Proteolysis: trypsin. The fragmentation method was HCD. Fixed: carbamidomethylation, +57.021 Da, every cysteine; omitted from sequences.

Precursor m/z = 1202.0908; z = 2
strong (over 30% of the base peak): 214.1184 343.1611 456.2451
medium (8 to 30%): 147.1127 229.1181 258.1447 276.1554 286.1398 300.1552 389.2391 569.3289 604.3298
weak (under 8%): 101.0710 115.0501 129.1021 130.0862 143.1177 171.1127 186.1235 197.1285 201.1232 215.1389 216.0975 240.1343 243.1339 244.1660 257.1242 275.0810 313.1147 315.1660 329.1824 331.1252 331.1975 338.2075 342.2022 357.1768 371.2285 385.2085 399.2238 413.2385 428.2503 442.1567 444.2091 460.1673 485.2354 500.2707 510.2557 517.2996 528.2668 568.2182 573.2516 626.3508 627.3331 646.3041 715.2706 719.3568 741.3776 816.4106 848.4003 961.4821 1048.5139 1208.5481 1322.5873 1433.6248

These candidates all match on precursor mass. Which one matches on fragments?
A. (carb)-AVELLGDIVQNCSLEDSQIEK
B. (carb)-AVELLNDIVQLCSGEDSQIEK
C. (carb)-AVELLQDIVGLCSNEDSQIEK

A. In terms of matched b and y ions, the counts are 18 for A, 12 for B and 13 for C.

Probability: 0.99
Peaks accounted for:
imm. Q 101.0710
b1 115.0501
y1-H2O 129.1021
y1-NH3 130.0862
int LG-CO 143.1177
y1 147.1127
int LG 171.1127
a2 186.1235
int SL 201.1232
b2 214.1184
int EL-CO 215.1389
int SQ 216.0975
int VE 229.1181
int EL 243.1339
y2-H2O 258.1447
int NC 275.0810
y2 276.1554
int LGD 286.1398
int DSQ-H2O 313.1147
a3 315.1660
int SQI 329.1824
int DSQ 331.1252
int VEL 342.2022
b3 343.1611
y3-H2O 371.2285
int GDIV 385.2085
y3 389.2391
int LLGD 399.2238
int ELLG 413.2385
a4 428.2503
int DSQI 444.2091
b4 456.2451
int EDSQ 460.1673
y4-NH3 500.2707
y4 517.2996
b5 569.3289
y5 604.3298
b6 626.3508
y6 719.3568
b7 741.3776
y7 848.4003
y8 961.4821
y9 1048.5139
y10 1208.5481
y11 1322.5873
y12-NH3 1433.6248